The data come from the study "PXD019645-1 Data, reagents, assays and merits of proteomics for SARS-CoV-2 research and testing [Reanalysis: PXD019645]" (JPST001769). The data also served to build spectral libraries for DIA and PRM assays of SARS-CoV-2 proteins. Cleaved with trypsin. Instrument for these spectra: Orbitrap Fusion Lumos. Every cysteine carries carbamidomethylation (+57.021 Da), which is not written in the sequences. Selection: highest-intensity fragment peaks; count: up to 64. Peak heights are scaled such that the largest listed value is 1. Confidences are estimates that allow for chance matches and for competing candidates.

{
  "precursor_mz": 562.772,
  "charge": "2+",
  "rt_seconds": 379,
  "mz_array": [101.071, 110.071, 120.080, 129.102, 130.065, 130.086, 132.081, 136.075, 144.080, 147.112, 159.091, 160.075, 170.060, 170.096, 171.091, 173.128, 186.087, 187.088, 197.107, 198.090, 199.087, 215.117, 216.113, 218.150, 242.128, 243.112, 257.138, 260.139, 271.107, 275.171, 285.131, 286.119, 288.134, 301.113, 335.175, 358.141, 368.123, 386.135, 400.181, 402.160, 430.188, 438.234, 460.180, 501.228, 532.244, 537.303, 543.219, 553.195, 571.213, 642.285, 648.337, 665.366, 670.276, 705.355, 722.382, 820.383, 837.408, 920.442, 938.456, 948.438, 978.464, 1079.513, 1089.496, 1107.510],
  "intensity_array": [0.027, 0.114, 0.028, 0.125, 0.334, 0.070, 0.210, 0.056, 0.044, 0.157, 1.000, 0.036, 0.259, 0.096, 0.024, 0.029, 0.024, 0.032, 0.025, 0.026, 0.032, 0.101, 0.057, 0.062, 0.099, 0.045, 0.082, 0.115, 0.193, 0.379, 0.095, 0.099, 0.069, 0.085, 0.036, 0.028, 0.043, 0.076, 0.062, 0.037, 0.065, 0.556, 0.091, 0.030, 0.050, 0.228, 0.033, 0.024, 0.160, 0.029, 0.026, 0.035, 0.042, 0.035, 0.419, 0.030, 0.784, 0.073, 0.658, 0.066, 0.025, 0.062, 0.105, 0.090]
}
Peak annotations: imm Q 101.071 | y1-H2O 129.102 | y1-NH3 130.086 | imm Y 136.075 | y1 147.112 | imm W 159.091 | int(GQ) 186.087 | y2 218.150 | a2 260.139 | y3 275.171 | b2 288.134 | int(DGQ) 301.113 | int(DGQV) 400.181 | int(TDGQ) 402.160 | y4 438.234 | b4 460.180 | y5 537.303 | b5-NH3 571.213 | y6-NH3 648.337 | y6 665.366 | b6-NH3 670.276 | y7-NH3 705.355 | y7 722.382 | y8-NH3 820.383 | y8 837.408 | y9-H2O 920.442 | y9 938.456
Candidates, best first:
- WTDGQVYGAK (near certain)
Monoisotopic mass: 1123.5298 Da
Share of listed intensity explained: 66%
Bonds covered: 9 of 9
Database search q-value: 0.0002
Measured neutral mass: 1123.529 Da